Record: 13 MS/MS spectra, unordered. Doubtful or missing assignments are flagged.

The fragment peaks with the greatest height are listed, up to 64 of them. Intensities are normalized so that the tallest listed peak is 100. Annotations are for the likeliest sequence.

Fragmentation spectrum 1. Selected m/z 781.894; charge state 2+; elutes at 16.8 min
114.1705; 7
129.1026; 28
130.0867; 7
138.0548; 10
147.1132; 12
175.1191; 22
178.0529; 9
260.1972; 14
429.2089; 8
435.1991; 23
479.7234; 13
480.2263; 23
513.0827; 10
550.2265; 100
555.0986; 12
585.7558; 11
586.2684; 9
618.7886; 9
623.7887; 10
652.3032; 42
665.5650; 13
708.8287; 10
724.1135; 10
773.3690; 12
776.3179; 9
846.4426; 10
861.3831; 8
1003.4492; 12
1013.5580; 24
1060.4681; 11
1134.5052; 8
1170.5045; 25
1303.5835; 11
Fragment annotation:
147.1132,y1
260.1972,y2
1013.5580,y8
435.1991,b3
550.2265,b4
776.3179,b6
1003.4492,b8
1303.5835,b10
652.3032,b10²⁺
708.8287,b11²⁺
129.1026,y1-H2O
130.0867,y1-NH3
773.3690,prec-NH3²⁺
429.2089,int(QKD(cam))
Best hit: RYDDPEVQKD(cam)IK
Match confidence: low, 45%
Alternatives: RYDDPEVQK(cam)DIK (very low, 25%)
Localization is not certain.
Measured neutral mass: 1561.773 Da

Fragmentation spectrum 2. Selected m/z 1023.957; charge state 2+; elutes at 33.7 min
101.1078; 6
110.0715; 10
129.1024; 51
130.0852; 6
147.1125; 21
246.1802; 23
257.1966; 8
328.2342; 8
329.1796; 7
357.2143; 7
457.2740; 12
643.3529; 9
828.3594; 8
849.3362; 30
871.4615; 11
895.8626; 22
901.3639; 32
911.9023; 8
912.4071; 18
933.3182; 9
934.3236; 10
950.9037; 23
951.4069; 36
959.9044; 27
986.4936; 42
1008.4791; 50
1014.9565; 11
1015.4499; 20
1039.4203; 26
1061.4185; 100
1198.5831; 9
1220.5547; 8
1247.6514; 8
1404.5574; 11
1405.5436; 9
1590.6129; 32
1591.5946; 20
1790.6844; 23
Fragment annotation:
147.1125,y1
246.1802,y2
849.3362,y6
1061.4185,y8
1404.5574,y11
1590.6129,y12
1790.6844,y14
895.8626,y14²⁺
959.9044,y15²⁺
257.1966,b2
328.2342,b3
457.2740,b4
643.3529,b5
871.4615,b7
986.4936,b8
1198.5831,b10
901.3639,b14²⁺
950.9037,b15²⁺
129.1024,y1-H2O
130.0852,y1-NH3
357.2143,y3-H2O
951.4069,y15-NH3²⁺
101.1078,a1
1014.9565,prec-H2O²⁺
1015.4499,prec-NH3²⁺
329.1796,int(KAE)
Best hit: KKAEWEVDPDYC(cam)EEVK, carrying a sodium ion in place of a proton (+21.982 Da) at an undetermined site
Match confidence: high, 90%
Measured neutral mass: 2045.899 Da

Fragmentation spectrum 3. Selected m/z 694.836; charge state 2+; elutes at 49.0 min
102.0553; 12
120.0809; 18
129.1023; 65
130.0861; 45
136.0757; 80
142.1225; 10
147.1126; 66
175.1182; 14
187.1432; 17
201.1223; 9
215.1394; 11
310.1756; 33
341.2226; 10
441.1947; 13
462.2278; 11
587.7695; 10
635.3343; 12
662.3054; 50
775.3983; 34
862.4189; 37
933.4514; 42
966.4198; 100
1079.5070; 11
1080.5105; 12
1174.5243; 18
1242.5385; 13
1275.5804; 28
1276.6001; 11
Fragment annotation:
147.1126,y1
310.1756,y2
635.3343,y5
933.4514,y7
1174.5243,y10
587.7695,y10²⁺
1275.5804,y11
215.1394,b2
966.4198,b9
1079.5070,b10
129.1023,y1-H2O
130.0861,y1-NH3
187.1432,a2
120.0809,immonium F
136.0757,immonium Y
1080.5105,b10 isotope
Best hit: ITSGPFEPDLYK, carrying a sodium ion in place of a proton (+21.982 Da) at an undetermined site
Match confidence: high, 90%
Measured neutral mass: 1387.657 Da

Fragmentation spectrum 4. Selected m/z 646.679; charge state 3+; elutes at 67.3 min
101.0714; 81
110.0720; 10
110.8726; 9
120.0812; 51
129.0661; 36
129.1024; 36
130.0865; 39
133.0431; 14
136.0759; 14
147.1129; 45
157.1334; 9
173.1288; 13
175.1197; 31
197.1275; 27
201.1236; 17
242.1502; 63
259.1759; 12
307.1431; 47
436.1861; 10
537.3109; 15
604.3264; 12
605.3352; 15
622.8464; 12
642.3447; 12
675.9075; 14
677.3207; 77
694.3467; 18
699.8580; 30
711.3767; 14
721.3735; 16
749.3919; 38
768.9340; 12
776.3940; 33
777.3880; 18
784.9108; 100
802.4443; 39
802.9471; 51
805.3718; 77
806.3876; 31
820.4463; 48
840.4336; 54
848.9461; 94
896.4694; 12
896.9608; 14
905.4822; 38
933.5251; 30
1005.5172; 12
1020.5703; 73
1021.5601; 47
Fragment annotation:
147.1129,y1
307.1431,y2
820.4463,y6
933.5251,y7
1020.5703,y8
699.8580,y11²⁺
749.3919,y12²⁺
784.9108,y13²⁺
848.9461,y14²⁺
905.4822,y15²⁺
129.0661,b2
242.1502,b3
677.3207,b7
805.3718,b8
1005.5172,b10
711.3767,b13²⁺
896.4694,b16²⁺
129.1024,y1-H2O
130.0865,y1-NH3
622.8464,y10-NH3²⁺
776.3940,y13-NH3²⁺
840.4336,y14-NH3²⁺
896.9608,y15-NH3²⁺
101.0714,a2
777.3880,a8
173.1288,int(LS-CO)
201.1236,int(LS)
120.0812,immonium F
133.0431,immonium C(cam)
Best hit: GALQAVDQLSLFRPLC(cam)K, carrying a sodium ion in place of a proton (+21.982 Da) at an undetermined site
Match confidence: high, 90%
Measured neutral mass: 1937.015 Da

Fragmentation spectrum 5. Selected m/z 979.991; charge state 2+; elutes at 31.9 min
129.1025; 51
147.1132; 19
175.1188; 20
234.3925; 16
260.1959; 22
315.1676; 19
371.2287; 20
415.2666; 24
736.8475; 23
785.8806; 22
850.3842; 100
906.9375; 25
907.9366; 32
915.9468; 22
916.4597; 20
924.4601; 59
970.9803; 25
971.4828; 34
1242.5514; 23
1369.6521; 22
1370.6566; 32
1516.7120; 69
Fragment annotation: nothing assigned
Best hit: no confident match
Measured neutral mass: 1957.967 Da

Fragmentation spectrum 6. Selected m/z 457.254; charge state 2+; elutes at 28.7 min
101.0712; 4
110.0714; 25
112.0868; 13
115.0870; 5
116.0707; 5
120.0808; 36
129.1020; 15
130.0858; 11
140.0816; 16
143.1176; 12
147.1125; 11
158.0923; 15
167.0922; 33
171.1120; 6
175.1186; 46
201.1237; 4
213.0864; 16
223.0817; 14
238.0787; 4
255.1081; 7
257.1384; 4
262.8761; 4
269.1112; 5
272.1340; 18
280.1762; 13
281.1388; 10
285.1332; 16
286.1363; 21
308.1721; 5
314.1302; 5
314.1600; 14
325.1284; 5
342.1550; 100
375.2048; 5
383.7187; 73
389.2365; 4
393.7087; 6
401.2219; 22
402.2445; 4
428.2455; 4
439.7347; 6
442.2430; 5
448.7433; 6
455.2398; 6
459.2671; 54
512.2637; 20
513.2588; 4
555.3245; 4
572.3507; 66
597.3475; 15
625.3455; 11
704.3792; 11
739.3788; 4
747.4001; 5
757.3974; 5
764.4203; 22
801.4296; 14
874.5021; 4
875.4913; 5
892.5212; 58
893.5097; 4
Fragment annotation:
175.1186,y1
402.2445,y3
459.2671,y4
572.3507,y5
383.7187,y6²⁺
342.1550,b2
455.2398,b3
512.2637,b4
625.3455,b5
158.0923,y1-NH3
272.1340,y2-NH3
442.2430,y4-NH3
555.3245,y5-NH3
375.2048,y6-NH3²⁺
314.1600,a2
597.3475,a5
448.7433,prec-NH3²⁺
143.1176,int(IG-CO)
171.1120,int(IG)
280.1762,int(H(cam)I-CO)
308.1721,int(H(cam)I)
110.0714,immonium H
112.0868,immonium R-NH3
120.0808,immonium F
Best hit: FH(cam)IGINR
Match confidence: moderate, 75%
Measured neutral mass: 912.493 Da

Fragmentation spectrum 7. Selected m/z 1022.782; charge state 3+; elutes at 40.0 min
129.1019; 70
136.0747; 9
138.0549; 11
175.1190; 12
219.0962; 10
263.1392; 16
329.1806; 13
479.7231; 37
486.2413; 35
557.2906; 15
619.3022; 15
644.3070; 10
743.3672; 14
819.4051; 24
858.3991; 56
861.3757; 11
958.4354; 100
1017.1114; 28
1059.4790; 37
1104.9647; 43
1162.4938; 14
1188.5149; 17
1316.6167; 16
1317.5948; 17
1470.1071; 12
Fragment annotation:
175.1190,y1
486.2413,y4
861.3757,y7
958.4354,y8
479.7231,y8²⁺
1059.4790,y9
1188.5149,y10
1316.6167,y11
1104.9647,y18²⁺
1162.4938,y19²⁺
329.1806,b3
644.3070,b5
743.3672,b6
858.3991,b7
1017.1114,prec-NH3³⁺
136.0747,immonium Y
Best hit: KAEWEVDPDYC(cam)EEVKQ(deam)TPPYDSSHR
Match confidence: high, 90%
Mods: carbamidomethylation on C11 and deamidation on Q16; Calculated mass: 3065.3349 Da; Intensity explained: 71%; Measured neutral mass: 3065.324 Da

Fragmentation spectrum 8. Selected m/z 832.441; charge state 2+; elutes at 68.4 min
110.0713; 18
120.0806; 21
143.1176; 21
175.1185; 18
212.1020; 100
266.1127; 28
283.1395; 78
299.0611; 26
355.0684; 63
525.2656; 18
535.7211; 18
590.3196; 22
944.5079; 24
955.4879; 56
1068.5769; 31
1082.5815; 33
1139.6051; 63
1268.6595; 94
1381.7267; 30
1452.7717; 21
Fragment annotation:
175.1185,y1
590.3196,y5
955.4879,y8
1068.5769,y9
1139.6051,y10
1268.6595,y11
1381.7267,y12
1452.7717,y13
212.1020,b2
283.1395,b3
525.2656,b5
266.1127,b3-NH3
110.0713,immonium H
Best hit: NPAIEALLHDLSSQR
Match confidence: very high, 99%
Mods: none; Calculated mass: 1662.8689 Da; Intensity explained: 74%; Measured neutral mass: 1662.867 Da

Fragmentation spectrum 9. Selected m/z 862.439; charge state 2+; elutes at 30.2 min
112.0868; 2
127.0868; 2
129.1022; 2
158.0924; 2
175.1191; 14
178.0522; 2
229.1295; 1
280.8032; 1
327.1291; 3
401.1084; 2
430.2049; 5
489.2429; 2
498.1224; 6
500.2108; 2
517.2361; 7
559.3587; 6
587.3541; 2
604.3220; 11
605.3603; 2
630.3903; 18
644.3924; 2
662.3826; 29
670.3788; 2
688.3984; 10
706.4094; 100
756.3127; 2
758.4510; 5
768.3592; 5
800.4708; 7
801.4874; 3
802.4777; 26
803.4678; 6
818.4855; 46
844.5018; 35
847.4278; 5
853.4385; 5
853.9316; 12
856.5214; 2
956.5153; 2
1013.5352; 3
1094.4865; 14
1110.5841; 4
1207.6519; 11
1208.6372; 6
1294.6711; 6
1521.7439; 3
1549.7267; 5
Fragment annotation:
175.1191,y1
559.3587,y5
630.3903,y6
956.5153,y10
1013.5352,y11
1110.5841,y12
1207.6519,y13
604.3220,y13²⁺
1294.6711,y14
430.2049,b3
517.2361,b4
768.3592,b7
1094.4865,b11
158.0924,y1-NH3
229.1295,y2-NH3
500.2108,b4-NH3
489.2429,a4
853.4385,prec-H2O²⁺
853.9316,prec-NH3²⁺
327.1291,int(PGGD)
112.0868,immonium R-NH3
Best hit: (cam)-RSESPPGPGGDASLLAR
Match confidence: low, 55%
Alternatives: RSE(cam)SPPGPGGDASLLAR (very low, 15%)
Localization is not certain.
Measured neutral mass: 1722.863 Da

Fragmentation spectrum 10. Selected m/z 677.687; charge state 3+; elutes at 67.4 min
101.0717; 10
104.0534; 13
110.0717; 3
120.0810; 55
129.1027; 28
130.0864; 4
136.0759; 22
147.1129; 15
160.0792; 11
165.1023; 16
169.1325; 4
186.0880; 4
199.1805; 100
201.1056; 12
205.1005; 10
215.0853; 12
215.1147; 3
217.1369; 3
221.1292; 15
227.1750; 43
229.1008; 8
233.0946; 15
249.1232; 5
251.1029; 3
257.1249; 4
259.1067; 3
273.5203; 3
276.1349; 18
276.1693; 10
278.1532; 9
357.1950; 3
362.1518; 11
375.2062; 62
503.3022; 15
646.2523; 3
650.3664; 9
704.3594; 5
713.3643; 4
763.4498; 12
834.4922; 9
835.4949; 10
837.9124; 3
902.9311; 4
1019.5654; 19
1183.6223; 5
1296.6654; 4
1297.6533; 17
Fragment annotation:
147.1129,y1
278.1532,y2
375.2062,y3
503.3022,y4
650.3664,y5
763.4498,y6
834.4922,y7
1019.5654,y9
1297.6533,y11
713.3643,y12²⁺
902.9311,y15²⁺
227.1750,b2
129.1027,y1-H2O
130.0864,y1-NH3
357.1950,y3-H2O
199.1805,a2
186.0880,int(GQ)
201.1056,int(PM-CO)
205.1005,int(MT-CO)
215.0853,int(MT-H2O)
221.1292,int(TF-CO)
229.1008,int(PM)
233.0946,int(MT)
249.1232,int(TF)
257.1249,int(GQA)
276.1349,int(FQ)
276.1693,int(FK)
101.0717,immonium Q
104.0534,immonium M
120.0810,immonium F
136.0759,immonium Y
Best hit: LIMTFQN(deam)YGQALFKPMK
Match confidence: low, 60%
Alternatives: LIMTFQ(deam)NYGQALFKPMK (very low, 15%); LIMTFQNYGQ(deam)ALFKPMK (very low, 5%)
Localization is not certain.
Measured neutral mass: 2030.039 Da

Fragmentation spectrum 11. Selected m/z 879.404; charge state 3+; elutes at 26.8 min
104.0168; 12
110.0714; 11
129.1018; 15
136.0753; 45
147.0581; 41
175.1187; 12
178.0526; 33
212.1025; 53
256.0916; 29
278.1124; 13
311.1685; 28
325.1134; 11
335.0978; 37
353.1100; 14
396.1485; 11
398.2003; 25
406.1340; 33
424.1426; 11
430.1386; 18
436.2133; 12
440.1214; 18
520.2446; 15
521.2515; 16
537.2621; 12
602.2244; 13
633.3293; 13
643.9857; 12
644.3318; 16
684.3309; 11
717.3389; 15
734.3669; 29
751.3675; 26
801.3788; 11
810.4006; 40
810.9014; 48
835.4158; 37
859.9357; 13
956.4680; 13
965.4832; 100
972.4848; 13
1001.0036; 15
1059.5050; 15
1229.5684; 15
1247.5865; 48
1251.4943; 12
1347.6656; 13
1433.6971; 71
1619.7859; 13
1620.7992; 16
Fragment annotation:
1433.6971,y15
717.3389,y15²⁺
633.3293,b5
734.3669,b6
520.2446,b9²⁺
129.1018,y1-H2O
537.2621,y12-NH3²⁺
136.0753,immonium Y
Best hit: KLDFETMSSYDLDIEASDGGGLSGK with an M+1 precursor
Match confidence: very low, 25%
Alternatives: TNEETILEQSEM(ox)MKPESPEEIR (very low, 5%)
Another sequence also explains some of the peaks.
Measured neutral mass: 2635.190 Da (M+1 peak)

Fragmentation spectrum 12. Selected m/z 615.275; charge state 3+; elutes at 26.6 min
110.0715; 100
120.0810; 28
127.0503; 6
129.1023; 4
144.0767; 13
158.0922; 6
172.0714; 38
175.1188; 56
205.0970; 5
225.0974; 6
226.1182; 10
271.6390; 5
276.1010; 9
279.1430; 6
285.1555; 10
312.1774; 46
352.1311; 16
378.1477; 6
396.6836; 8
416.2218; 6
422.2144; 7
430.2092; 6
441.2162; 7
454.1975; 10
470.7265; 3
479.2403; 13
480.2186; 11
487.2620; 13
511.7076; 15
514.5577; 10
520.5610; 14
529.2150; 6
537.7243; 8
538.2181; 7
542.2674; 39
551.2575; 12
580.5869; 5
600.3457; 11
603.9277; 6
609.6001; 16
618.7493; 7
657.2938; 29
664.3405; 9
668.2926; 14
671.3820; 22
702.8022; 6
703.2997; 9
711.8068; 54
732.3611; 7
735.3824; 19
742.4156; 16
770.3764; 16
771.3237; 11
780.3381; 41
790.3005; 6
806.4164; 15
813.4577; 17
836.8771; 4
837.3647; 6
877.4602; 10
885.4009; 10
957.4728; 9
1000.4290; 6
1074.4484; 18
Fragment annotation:
175.1188,y1
312.1774,y2
441.2162,y3
542.2674,y4
271.6390,y4²⁺
657.2938,y5
770.3764,y6
885.4009,y7
511.7076,y8²⁺
618.7493,y10²⁺
668.2926,y11²⁺
711.8068,y12²⁺
780.3381,y13²⁺
520.5610,y13³⁺
836.8771,y14²⁺
172.0714,b2
285.1555,b3
422.2144,b4
480.2186,b9²⁺
1074.4484,b10
537.7243,b10²⁺
158.0922,y1-NH3
702.8022,y12-H2O²⁺
703.2997,y12-NH3²⁺
771.3237,y13-H2O²⁺
529.2150,b10-NH3²⁺
144.0767,a2
609.6001,prec-NH3³⁺
225.0974,int(HS)
110.0715,immonium H
Best hit: NGLHSVVDDDLDTEHR and a sodium ion in place of a proton (+21.982 Da), position not fixed by the fragments
Match confidence: high, 90%
Measured neutral mass: 1842.803 Da

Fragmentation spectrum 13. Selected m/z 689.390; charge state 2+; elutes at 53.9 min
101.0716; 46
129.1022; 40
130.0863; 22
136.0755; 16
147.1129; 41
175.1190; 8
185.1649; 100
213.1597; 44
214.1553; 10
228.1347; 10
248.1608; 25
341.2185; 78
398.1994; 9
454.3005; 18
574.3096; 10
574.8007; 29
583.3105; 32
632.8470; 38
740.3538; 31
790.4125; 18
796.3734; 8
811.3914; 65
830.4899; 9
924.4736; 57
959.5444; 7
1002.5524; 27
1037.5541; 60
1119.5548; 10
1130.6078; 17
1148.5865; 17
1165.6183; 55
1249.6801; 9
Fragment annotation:
147.1129,y1
248.1608,y2
740.3538,y7
811.3914,y8
924.4736,y9
1037.5541,y10
1165.6183,y11
583.3105,y11²⁺
632.8470,y12²⁺
213.1597,b2
341.2185,b3
454.3005,b4
1002.5524,b10
1130.6078,b11
129.1022,y1-H2O
130.0863,y1-NH3
1148.5865,y11-NH3
574.3096,y11-H2O²⁺
574.8007,y11-NH3²⁺
185.1649,a2
228.1347,int(VQ)
101.0716,immonium Q
Best hit: IVQLLAGVADQTK with a sodium ion in place of a proton (+21.982 Da) (unlocalised)
Match confidence: high, 90%
Measured neutral mass: 1376.765 Da

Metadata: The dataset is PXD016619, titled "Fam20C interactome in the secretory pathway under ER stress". The sample under study is from Homo sapiens. Conditions of this sample: strain: HepG2; material: cells; genotype: FLAG-tagged Fam20C overexpression; extract: anti-FLAG immunoprecipitation, in-gel digest. The peptides come from proteins digested with trypsin. Which instrument and fragmentation? Q Exactive and HCD.